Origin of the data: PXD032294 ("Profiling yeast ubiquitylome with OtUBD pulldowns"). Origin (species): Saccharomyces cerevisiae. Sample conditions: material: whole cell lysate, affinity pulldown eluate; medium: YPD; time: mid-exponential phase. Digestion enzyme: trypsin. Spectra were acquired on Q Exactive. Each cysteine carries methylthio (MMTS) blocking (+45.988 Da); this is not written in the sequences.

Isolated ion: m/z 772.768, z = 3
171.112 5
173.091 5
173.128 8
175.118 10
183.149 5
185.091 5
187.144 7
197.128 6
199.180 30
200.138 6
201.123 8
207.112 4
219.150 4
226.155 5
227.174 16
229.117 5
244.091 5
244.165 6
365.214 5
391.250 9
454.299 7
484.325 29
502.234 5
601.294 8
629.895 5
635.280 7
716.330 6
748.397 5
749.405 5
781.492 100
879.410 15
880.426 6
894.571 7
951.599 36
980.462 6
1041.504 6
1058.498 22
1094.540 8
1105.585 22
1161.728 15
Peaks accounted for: y(1) 175.118, y(4) 484.325, y(7) 781.492, y(7)^2 391.250, y(8) 894.571, y(9) 951.599, y(11) 1161.728, y(12)^2 629.895, b(2) 226.155, b(10) 1058.498, IG internal 171.112, SL-CO internal 173.128, PS internal 185.091, PV internal 197.128, SL internal 201.123
Best candidate: KPSTSLEEEGPPIGLPSIPVLR
Confidence in the match: 0.90
Other possibilities: n/a
Monoisotopic mass: 2315.2737 Da
Cleavages seen: 8 of 21
Source protein: Bud site selection protein 8 (BUD8, P41698)
Species: Saccharomyces cerevisiae
Order taken from the database: K1-P2, S3-G10, P12-I13, P16-I18, P19-L21